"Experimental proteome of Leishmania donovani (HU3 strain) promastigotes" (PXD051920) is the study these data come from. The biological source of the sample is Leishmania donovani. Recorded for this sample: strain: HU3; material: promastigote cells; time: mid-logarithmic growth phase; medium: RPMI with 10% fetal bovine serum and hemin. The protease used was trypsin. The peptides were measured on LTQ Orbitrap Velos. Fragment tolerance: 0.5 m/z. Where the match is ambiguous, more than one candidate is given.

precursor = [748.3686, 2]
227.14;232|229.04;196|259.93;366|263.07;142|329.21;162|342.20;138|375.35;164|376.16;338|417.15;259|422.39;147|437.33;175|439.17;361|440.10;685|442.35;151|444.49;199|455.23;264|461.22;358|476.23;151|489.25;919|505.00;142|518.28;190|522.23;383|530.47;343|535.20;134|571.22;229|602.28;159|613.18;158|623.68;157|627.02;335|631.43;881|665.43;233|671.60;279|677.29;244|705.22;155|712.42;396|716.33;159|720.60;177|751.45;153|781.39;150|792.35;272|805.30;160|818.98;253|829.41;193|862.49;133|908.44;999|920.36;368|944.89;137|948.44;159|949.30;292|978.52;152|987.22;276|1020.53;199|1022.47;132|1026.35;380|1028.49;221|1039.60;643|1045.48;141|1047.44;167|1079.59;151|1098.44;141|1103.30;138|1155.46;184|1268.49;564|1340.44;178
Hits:
1) QVNDMYNTLLER [very strong]
PTMs: none
Chemical formula: C63H102N18O22S
Matched intensity: 35%
Measured neutral mass: 1494.723 Da
Order not shown by the fragments: Q1-V2, L10-R12
Marked peaks:
417.15  y3
530.47  y4
631.43  y5
908.44  y7
1039.60  y8
1268.49  y10
342.20  b3
751.45  b6
1079.59  b9
1022.47  y8-NH3
439.17  b4-H2O
440.10  b4-NH3
571.22  b5-NH3
948.44  b8-H2O
949.30  b8-NH3